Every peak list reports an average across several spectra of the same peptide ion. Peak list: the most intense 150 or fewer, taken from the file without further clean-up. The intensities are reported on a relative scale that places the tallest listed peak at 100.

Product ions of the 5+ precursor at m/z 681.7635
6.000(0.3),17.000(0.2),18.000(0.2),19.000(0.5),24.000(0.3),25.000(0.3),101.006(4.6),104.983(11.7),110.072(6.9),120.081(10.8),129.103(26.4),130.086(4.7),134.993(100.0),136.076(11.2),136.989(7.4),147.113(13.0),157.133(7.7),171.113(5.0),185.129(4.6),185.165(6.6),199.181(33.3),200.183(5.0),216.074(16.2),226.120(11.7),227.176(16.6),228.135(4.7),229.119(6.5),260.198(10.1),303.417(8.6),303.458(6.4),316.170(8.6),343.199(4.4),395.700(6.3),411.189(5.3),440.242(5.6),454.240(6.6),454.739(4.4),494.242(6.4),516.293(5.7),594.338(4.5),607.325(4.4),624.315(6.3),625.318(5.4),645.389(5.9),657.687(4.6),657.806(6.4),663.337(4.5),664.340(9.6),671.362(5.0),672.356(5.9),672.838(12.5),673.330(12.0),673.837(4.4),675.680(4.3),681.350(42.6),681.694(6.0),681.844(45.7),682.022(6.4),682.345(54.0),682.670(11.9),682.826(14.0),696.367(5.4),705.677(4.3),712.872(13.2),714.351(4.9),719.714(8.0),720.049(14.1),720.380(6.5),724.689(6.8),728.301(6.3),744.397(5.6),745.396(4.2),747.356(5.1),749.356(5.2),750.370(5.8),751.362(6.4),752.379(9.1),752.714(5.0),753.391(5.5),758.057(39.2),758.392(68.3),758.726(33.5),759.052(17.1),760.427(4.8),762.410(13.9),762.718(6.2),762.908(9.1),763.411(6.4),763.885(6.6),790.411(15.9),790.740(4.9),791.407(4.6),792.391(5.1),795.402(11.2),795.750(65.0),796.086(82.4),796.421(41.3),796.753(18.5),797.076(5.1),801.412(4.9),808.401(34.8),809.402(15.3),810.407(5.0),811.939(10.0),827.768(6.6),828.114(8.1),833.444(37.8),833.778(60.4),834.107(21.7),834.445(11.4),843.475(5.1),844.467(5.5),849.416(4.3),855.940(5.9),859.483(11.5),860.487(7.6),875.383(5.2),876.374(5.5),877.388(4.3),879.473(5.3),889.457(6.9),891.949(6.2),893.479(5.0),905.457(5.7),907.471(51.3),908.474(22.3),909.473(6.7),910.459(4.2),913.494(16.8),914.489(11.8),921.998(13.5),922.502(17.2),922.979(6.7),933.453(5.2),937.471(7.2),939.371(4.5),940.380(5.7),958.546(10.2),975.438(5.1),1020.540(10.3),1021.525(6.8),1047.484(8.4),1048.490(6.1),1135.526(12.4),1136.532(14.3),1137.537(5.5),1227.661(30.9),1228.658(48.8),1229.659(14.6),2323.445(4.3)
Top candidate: KFM[+15.9949]ALGSGVIIDADKGYVVTNNHVVDNATVIK
Conf.: 0.99
Backbone bonds with an ion: 21 of 31
From protein: Periplasmic serine endoprotease DegP (degP, P0C0V0)
Species: Escherichia coli
Fragment assignments: y22 3+ isotope (796.09), y21 3+ isotope (758.39), y22 3+ (795.75), y23 3+ isotope (833.78), b9 (907.47), y22 3+ 2nd isotope (796.42), y21 3+ (758.06), y23 3+ (833.44), b8 (808.40), y21 3+ 2nd isotope (758.73), y1-H2O (129.10), b9 isotope (908.47), y23 3+ 2nd isotope (834.11), y22 3+ 3rd isotope (796.75), y17 2+ isotope (922.50), y21 3+ 3rd isotope (759.05), y17-NH3 2+ (913.49), b8-H2O (790.41), b8 isotope (809.40), y20 3+ isotope (720.05), y14 2+ (762.41), y17 2+ (922.00), y13 2+ (712.87), y1 (147.11), y8 (859.48), y23 3+ 3rd isotope (834.45), imm(Y) (136.08), imm(F) (120.08), b10 (1020.54), y9 (958.55), y2 (260.20), y15 2+ (811.94), b6 (664.34), y14 2+ isotope (762.91), y20 3+ (719.71), y8 isotope (860.49), imm(H) (110.07), b9-H2O (889.46), b9 2nd isotope (909.47), b9 2+ (454.24), y20 3+ 2nd isotope (720.38), b4 (494.24), y14 2+ 2nd isotope (763.41), b7 (751.36), b8-H2O 2+ (395.70), b17 2+ (891.95), y6 (645.39), b8-CH4SO (744.40), b9-CH4SO isotope (844.47), a9 (879.47), b9-CH4SO (843.48), b8 2nd isotope (810.41), y16 2+ (893.48), b16-H2O 2+ (801.41), y7 (760.43), y1-NH3 (130.09), y18 3+ (657.69), b8-H2O isotope (791.41), b9 2+ isotope (454.74), b5 (607.33), b24 3+ (849.42), b8-CH4SO isotope (745.40)

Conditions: The origin of the sample is Escherichia coli. The fragments were produced by HCD.